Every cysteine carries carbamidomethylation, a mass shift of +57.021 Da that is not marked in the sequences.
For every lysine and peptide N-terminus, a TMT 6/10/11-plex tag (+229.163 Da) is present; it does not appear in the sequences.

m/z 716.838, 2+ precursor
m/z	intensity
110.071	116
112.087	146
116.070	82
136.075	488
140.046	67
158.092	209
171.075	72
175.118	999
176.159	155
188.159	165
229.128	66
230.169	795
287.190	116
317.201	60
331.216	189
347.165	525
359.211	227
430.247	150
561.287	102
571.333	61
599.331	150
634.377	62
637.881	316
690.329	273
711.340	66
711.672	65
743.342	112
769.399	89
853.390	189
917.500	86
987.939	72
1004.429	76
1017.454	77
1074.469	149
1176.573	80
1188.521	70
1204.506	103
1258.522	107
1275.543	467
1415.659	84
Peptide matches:
1) EAMEYYGNAR [confident, 99%]
Formula: C59[13C]4H94N15[15N]O20S
Theoretical neutral mass: 1431.6656 Da
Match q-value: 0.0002
Protein match: Phosphatidylinositol 3,4,5-trisphosphate 3-phosphatase and dual-specificity protein phosphatase PTEN (NEMVEDRAFT_v1g131389, A7STQ6)
Protein positions: 149-158
Protein's organism: Nematostella vectensis
Neutral mass: 1431.661 Da
Interpreted peaks:
175.118  y1
743.342  y6
1074.469  y9
359.211  b1
430.247  b2
561.287  b3
690.329  b4
853.390  b5
158.092  y1-NH3
229.128  y2-NH3
331.216  a1
112.087  immonium R-NH3
136.075  immonium Y
230.169  intact tag

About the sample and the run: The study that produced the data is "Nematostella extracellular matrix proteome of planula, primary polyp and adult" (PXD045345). The sample was obtained from Nematostella vectensis. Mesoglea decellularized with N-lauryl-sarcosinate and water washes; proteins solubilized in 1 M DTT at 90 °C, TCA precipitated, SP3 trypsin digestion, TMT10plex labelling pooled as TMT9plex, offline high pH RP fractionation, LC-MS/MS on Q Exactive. Sample details: material: decellularized mesoglea (extracellular matrix). Proteolysis was carried out with trypsin. Instrument for these spectra: Q Exactive.